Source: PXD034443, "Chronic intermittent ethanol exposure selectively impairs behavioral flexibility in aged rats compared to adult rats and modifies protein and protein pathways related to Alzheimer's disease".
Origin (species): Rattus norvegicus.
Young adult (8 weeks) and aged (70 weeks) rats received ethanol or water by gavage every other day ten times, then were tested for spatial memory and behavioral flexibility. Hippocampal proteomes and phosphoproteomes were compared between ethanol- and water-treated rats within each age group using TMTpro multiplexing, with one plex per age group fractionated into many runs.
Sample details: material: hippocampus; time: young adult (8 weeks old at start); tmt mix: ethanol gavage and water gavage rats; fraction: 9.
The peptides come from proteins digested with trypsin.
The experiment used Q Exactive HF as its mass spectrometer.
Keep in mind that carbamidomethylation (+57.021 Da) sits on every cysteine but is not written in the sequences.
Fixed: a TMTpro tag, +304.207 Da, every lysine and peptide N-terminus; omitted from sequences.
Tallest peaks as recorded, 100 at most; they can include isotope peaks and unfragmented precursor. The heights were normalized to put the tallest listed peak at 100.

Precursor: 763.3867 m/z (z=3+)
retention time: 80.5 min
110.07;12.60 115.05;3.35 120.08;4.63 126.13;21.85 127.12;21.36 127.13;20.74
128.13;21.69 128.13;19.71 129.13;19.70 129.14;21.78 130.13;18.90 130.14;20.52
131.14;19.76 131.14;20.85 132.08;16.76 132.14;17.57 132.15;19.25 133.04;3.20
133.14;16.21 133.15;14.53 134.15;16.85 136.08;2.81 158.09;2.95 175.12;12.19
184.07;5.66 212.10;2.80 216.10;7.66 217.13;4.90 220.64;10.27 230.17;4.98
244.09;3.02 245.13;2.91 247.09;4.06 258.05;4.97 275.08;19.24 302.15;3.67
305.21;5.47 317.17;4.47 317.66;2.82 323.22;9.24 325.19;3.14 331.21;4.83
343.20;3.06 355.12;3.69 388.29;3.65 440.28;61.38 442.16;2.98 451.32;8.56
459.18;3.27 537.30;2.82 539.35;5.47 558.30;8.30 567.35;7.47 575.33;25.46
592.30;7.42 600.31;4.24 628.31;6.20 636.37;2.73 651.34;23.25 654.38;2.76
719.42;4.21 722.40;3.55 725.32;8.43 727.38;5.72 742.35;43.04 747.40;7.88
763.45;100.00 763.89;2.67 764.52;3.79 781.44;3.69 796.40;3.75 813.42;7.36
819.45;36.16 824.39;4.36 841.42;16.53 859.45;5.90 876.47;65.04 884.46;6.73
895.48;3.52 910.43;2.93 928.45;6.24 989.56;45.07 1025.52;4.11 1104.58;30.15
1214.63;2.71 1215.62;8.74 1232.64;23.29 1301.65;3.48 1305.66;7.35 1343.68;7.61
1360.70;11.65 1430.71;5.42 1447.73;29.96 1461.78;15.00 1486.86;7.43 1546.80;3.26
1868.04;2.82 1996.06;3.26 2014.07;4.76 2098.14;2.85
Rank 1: NCYVSQQDLGPFPFGVR
Confidence: 0.99
Modifications: only the fixed ones | Formula: C97[13C]7H155N25[15N]2O29S | Precursor mass error: +0.1 ppm | Share of listed intensity explained: 63% | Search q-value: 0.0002
Annotation: y1 at 175.12; y3 at 331.21; y5 at 575.33; y6 at 722.40; y7 at 819.45; y8 at 876.47; y9 at 989.56; y10 at 1104.58; y11 at 1232.64; y12 at 1360.70; y13 at 1447.73; y14 at 1546.80; b3 at 742.35; b4 at 841.42; b5 at 928.45; y1-NH3 at 158.09; y5-NH3 at 558.30; y8-NH3 at 859.45; y11-H2O at 1214.63; y11-NH3 at 1215.62; y12-NH3 at 1343.68; y13-NH3 at 1430.71; b3-NH3 at 725.32; b4-NH3 at 824.39; a4 at 813.42; int. SQ at 216.10; int. PF-CO at 217.13; int. QD at 244.09; int. PF at 245.13; int. GPF at 302.15; int. SQQD at 459.18; immonium F at 120.08; immonium C(cam) at 133.04; immonium Y at 136.08; whole tag at 305.21; reporter at 126.13; reporter at 127.12; reporter at 127.13; reporter at 128.13; reporter at 128.13; reporter at 129.13; reporter at 129.14; reporter at 130.13; reporter at 130.14; reporter at 131.14; reporter at 131.14; reporter at 132.14; reporter at 132.15; reporter at 133.14; reporter at 133.15; reporter at 134.15